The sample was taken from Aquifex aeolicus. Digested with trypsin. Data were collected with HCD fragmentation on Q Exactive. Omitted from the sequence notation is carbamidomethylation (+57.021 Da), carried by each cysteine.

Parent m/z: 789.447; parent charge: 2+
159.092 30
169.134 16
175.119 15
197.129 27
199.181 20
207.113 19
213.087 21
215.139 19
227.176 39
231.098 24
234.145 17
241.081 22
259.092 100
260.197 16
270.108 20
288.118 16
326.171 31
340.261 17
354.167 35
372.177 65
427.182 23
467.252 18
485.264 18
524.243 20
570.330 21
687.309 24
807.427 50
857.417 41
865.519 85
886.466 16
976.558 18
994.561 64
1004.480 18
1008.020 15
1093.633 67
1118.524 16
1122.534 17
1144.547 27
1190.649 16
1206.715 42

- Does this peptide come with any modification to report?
  Negative.

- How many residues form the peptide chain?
  Length: 13 residues.

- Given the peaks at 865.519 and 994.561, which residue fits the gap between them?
  Between the peaks lies a gap of 129.042, matching glutamate (E), for which the residue mass is 129.043.

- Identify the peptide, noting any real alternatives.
  EEILVEPVVFYIK (prob. 0.99)

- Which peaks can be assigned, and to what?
  169.134 = int PV-CO | 197.129 = int PV | 199.181 = int IL-CO | 227.176 = int IL | 231.098 = a2 | 241.081 = b2-H2O | 259.092 = b2 | 260.197 = y2 | 326.171 = int VEP | 354.167 = b3-H2O | 372.177 = b3 | 467.252 = b4-H2O | 485.264 = b4 | 570.330 = y4 | 865.519 = y7 | 976.558 = y8-H2O | 994.561 = y8 | 1093.633 = y9 | 1206.715 = y10

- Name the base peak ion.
  For m/z 259.092, the assignment is b2: the first 2 residues (EE), charge 1+.

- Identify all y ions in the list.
  y2, y4, y7, y8, y9 and y10.

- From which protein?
  Magnesium transport protein CorA (corA, O67018), residues 92 to 104.

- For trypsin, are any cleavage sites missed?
  None were missed.